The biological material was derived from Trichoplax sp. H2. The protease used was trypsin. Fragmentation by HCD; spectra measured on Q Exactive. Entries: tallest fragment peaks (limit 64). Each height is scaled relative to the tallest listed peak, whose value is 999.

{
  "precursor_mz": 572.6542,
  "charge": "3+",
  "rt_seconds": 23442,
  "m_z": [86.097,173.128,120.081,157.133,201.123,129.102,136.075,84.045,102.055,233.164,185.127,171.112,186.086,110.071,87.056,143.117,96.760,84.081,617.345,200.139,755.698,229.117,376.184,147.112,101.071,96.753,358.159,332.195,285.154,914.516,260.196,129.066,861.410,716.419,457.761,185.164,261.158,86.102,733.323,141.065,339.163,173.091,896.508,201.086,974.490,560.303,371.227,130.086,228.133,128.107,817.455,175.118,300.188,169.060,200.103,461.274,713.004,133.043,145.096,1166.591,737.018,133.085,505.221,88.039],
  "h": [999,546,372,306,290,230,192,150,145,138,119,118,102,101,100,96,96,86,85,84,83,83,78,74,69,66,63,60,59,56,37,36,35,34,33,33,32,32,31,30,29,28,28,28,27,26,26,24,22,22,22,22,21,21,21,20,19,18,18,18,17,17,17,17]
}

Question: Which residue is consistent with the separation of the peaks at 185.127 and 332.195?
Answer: Between the peaks lies a gap of 147.068, matching phenylalanine (F), for which the residue mass is 147.068.

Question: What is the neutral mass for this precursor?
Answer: A neutral mass of 1714.941 Da follows from (m/z − 1.00728) × 3.

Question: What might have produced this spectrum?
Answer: ALFIDLEPTVIDEIK (99%)

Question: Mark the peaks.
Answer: y1 (147.112) | y2 (260.196) | y5 (617.345) | y6 (716.419) | y7 (817.455) | y8 (914.516) | y8(2+) (457.761) | b2 (185.127) | b3 (332.195) | b5 (560.303) | y1-H2O (129.102) | y1-NH3 (130.086) | y3-H2O (371.227) | y8-H2O (896.508) | a2 (157.133) | int. DLE (358.159) | int. FID (376.184) | immonium E-H2O (84.045) | immonium K-NH3 (84.081) | immonium L/I (86.097) | immonium D (88.039) | immonium E (102.055) | immonium F (120.081)